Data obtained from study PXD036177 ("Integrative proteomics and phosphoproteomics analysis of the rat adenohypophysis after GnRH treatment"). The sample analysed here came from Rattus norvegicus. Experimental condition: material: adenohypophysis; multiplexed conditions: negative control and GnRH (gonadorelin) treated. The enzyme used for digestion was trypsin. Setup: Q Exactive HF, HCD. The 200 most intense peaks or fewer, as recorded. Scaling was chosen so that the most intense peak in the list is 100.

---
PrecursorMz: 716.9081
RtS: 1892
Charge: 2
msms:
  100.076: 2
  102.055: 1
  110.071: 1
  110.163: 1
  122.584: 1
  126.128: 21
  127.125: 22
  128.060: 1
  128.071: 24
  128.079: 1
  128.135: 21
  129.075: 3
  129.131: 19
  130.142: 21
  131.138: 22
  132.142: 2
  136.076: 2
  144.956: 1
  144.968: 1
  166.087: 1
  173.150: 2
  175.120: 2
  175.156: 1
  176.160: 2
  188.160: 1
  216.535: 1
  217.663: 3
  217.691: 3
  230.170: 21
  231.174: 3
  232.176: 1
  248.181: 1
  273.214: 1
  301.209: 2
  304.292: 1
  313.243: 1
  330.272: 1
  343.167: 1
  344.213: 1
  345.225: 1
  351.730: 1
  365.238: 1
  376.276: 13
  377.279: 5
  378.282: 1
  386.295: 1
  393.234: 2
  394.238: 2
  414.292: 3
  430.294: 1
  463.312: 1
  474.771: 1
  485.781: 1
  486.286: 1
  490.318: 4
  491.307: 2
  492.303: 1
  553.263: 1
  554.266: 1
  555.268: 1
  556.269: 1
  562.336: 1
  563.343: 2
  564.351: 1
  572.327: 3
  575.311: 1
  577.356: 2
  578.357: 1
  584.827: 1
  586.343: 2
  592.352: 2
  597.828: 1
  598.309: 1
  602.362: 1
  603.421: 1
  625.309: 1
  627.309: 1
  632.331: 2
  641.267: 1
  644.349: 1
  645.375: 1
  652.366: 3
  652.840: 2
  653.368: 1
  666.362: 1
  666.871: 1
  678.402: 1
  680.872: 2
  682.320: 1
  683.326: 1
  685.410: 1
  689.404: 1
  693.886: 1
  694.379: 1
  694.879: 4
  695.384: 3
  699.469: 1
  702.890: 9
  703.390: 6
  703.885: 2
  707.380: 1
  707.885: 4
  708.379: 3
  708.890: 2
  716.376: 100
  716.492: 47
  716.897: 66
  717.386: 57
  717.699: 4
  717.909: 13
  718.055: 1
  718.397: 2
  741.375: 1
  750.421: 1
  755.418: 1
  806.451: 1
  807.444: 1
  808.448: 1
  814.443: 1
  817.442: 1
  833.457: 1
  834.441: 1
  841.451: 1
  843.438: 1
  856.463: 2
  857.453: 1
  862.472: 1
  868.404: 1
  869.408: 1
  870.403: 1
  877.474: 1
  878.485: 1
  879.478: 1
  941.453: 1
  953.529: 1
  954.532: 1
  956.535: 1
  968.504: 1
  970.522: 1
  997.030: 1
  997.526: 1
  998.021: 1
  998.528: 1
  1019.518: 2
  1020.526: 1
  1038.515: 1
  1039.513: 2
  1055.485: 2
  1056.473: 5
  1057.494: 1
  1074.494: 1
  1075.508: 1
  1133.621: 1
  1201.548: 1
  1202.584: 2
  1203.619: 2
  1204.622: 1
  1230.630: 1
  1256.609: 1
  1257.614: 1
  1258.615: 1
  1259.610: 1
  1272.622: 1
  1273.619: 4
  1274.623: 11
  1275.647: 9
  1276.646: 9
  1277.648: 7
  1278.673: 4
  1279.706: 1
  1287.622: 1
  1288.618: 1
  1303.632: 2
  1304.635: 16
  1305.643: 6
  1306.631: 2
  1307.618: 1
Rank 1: (+229.16)-ALYTYESK(+229.16)
Assignment confidence: 99%
Could also be: nothing close
PTMs: a TMT 6/10/11-plex tag on the N-terminus and a TMT 6/10/11-plex tag on K8 | Elemental formula: C61[13C]8H107N11[15N]2O19 | Mass error: +0.1 ppm | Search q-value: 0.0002 | Source protein: Nucleoporin 205 (Nup205, A0A8I5ZJ67) | Location: 1590-1597 | Organism: Rattus norvegicus | Observed mass: 1431.802 Da | Order not shown by the fragments: none
Peak identities: immonium E 102.055; reporter ion 126.128; reporter ion 127.125; reporter ion 128.135; reporter ion 129.131; reporter ion 130.142; reporter ion 131.138; reporter ion iso1 132.142; immonium Y 136.076; cleaved tag 230.170; cleaved tag iso1 231.174; cleaved tag iso2 232.176; a1 273.214; b1 301.209; y1 376.276; y1 iso1 377.279; y1 iso2 378.282; a2 386.295; b2 414.292; y2 463.312; b3 577.356; b3 iso1 578.357; y3 592.352; b4 678.402; y4 755.418; b5 841.451; y5 856.463; b6 970.522; y6 1019.518; y6 iso1 1020.526; b7-H2O 1039.513